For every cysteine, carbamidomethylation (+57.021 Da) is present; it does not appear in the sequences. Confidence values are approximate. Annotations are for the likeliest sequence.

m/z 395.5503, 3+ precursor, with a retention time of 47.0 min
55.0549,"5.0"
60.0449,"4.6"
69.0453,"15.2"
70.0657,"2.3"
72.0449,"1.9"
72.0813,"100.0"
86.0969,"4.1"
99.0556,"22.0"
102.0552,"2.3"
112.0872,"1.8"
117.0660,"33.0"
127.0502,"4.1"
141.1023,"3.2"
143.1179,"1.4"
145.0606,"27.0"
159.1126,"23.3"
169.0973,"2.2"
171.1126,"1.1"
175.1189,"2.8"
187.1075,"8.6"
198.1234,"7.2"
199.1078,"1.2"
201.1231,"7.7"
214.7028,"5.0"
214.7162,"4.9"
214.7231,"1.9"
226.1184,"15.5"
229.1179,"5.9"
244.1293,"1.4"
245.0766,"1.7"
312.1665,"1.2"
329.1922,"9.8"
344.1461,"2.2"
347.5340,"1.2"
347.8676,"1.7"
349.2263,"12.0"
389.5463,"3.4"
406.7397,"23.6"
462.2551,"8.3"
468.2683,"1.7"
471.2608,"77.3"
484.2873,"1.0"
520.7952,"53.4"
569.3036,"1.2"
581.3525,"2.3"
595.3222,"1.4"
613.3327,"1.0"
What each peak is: 175.1189 is y1, 329.1922 is y3, 349.2263 is y6++, 406.7397 is y7++, 471.2608 is y8++, 520.7952 is y9++, 347.5340 is y9+++, 145.0606 is b2, 244.1293 is b3, 312.1665 is y3-NH3, 468.2683 is y4-NH3, 581.3525 is y5-NH3, 462.2551 is y8-H2O++, 127.0502 is b2-H2O, 226.1184 is b3-H2O, 117.0660 is a2, 389.5463 is p-H2O+++, 159.1126 is SV-CO internal, 169.0973 is SV-H2O internal, 187.1075 is SV internal, 201.1231 is VE-CO internal, 229.1179 is VE internal, 245.0766 is ED internal, 344.1461 is VED internal, 484.2873 is DVLR internal, 60.0449 is S immonium, 70.0657 is P immonium, 72.0813 is V immonium, 86.0969 is L/I immonium, 102.0552 is E immonium, 112.0872 is R-NH3 immonium
Sequence: GSVEDVLRPGR
Estimated probability: 0.99
Elemental formula: C49H85N17O17 | Calculated mass: 1183.6309 Da | Mass error: -1.6 ppm | Matched intensity: 86% | Order not fixed by the main ion series: G1-S2, V6-R8, P9-G10

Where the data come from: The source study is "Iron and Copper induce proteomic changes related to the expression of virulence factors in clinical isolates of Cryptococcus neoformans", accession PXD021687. This one is from Cryptococcus neoformans VNI. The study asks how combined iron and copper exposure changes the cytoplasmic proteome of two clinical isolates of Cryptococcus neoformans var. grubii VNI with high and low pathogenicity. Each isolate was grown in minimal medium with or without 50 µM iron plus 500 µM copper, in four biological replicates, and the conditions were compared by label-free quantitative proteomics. Sample details: strain: clinical isolate 2807 (VNI); material: cytoplasmic protein extract of yeast cells; medium: minimal medium. The enzyme used for digestion was trypsin. The measurements were made on Q Exactive HF.